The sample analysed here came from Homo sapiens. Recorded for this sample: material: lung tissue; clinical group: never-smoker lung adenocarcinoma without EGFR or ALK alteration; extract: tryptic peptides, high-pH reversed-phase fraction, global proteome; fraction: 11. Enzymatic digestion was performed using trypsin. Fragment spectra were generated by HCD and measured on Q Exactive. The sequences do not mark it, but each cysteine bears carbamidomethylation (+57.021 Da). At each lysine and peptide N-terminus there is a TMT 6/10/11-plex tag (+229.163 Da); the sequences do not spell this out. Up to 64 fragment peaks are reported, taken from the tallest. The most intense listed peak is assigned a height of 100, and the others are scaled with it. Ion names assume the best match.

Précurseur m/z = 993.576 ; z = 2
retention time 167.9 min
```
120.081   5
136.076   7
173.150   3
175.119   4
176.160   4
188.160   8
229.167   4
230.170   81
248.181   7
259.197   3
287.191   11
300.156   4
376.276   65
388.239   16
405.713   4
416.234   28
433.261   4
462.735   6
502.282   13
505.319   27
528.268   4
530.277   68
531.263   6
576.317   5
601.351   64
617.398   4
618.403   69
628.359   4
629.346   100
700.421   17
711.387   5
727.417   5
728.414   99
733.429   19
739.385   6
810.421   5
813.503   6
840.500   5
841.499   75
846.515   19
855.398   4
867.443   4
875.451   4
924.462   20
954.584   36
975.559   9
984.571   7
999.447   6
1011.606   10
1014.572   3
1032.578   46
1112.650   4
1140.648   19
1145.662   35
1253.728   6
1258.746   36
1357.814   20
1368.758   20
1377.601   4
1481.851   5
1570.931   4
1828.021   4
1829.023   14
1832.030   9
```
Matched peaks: y1 +K at 376.28, y2 +E at 505.32, y3 +L at 618.40, y4 +D at 733.43, y5 +I at 846.52, y6 +E at 975.56, y7 +G at 1032.58, y8 +L at 1145.66, y9 +L at 1258.75, y10 +V at 1357.81, y12 +NV at 1570.93, b1 +G at 287.19, b2 +E at 416.23, b3 +N at 530.28, b4 +V at 629.35, b5 +V at 728.41, b6 +L at 841.50, b7 +L at 954.58, b8 +G at 1011.61, b9 +E at 1140.65, b10 +I at 1253.73, b11 +D at 1368.76, b12 +L at 1481.85, y7-18 at 1014.57, b5-17 at 711.39, a1 at 259.20, a2 at 388.24, a3 at 502.28, a4 at 601.35, a5 at 700.42, a6 at 813.50, a9 at 1112.65, precursor-18^2 at 984.57, int. LGE at 300.16, whole tag at 230.17
Interpretation: GENVVLLGEIDLEK - 99%
Modified residues: only the fixed ones | Molecular formula: C83[13C]8H154N18[15N]2O28 | Matched intensity: 86% | Protein: U6 snRNA-associated Sm-like protein LSm1 (LSM1, O15116) | Location: 68-81 | Precursor neutral mass: 1985.137 Da | Order not fixed by the main ion series: none